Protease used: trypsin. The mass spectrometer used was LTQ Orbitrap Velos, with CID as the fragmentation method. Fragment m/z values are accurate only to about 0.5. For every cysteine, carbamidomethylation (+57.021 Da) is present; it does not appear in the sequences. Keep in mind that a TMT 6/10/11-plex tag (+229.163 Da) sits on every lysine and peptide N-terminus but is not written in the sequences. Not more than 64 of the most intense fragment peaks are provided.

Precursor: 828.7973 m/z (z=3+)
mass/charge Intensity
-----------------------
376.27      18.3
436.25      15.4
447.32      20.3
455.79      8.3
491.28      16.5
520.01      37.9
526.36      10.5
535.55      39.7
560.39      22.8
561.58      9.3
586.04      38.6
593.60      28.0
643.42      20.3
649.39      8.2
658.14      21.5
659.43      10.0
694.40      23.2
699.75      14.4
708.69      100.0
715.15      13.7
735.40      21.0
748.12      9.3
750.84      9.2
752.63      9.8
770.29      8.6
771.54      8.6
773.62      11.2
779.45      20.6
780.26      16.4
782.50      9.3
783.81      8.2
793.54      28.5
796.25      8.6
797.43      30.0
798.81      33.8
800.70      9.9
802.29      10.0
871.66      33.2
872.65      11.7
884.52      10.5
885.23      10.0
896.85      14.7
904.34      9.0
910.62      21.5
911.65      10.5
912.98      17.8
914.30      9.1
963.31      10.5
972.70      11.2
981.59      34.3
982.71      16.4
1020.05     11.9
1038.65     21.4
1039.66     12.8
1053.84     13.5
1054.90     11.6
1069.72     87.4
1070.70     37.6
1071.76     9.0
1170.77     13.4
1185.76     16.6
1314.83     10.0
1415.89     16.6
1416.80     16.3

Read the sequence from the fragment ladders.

The precursor's neutral mass is 2483.370 Da, given m/z 828.7973 and charge 3+.

y series, C-terminal end first, starting from the mass of water plus a proton (19.018):
y1 376.27: +357.25 = K(+229.16)
y2 447.32: +71.05 = A
y3 560.39: +113.07 = L/I
y4 659.43: +99.04 = V
y6 871.66: +212.23 = a gap, perhaps D + P, or L/I + V
y7 972.70: +101.04 = T
y8 1069.72: +97.02 = P
y9 1170.77: +101.05 = T
Last y -> MH+ (whole peptide): 1313.61 = residues left unassigned

Stepping through the b ions from the N-terminus, beginning from a proton (1.007):
b? 643.42: +642.41 = residues left unassigned
b? 797.43: +154.01 = a gap, perhaps G + P
b? 910.62: +113.19 = L/I
b? 981.59: +70.97 = A
b? 1038.65: +57.06 = G
b? 1185.76: +147.11 = F
b? 1314.83: +129.07 = E
b? 1415.89: +101.06 = T

Result: (642.41 Da)(154.01 Da)LAGFETPT(212.23 Da)VLAK, incomplete where a mass is shown. I and L are not distinguished.

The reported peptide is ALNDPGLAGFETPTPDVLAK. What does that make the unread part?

642.41 Da is [+229.1629]-ALND, whose residues add up to 642.354.
154.01 Da is PG, whose residues add up to 154.074.
212.23 Da is PD, whose residues add up to 212.080.
Its calculated mass is 2483.368 Da, and the precursor gives 2483.370.

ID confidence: 0.99
Marked peaks: 376.27 is y1, 447.32 is y2, 520.01 is b9 2+, 535.55 is y8 2+, 560.39 is y3, 561.58 is y3 13C, 586.04 is y9 2+, 593.60 is b10 2+, 643.42 is b4, 658.14 is b11 2+, 659.43 is y4, 708.69 is b12 2+, 748.12 is b13-H2O 2+, 752.63 is y12 2+, 797.43 is b6, 798.81 is b14-H2O 2+, 871.66 is y6, 872.65 is y6 13C, 910.62 is b7, 911.65 is b7 13C, 963.31 is b17 2+, 972.70 is y7, 981.59 is b8, 982.71 is b8 13C, 1038.65 is b9, 1039.66 is b9 13C, 1069.72 is y8, 1070.70 is y8 13C, 1170.77 is y9, 1185.76 is b10, 1314.83 is b11, 1415.89 is b12, 1416.80 is b12 13C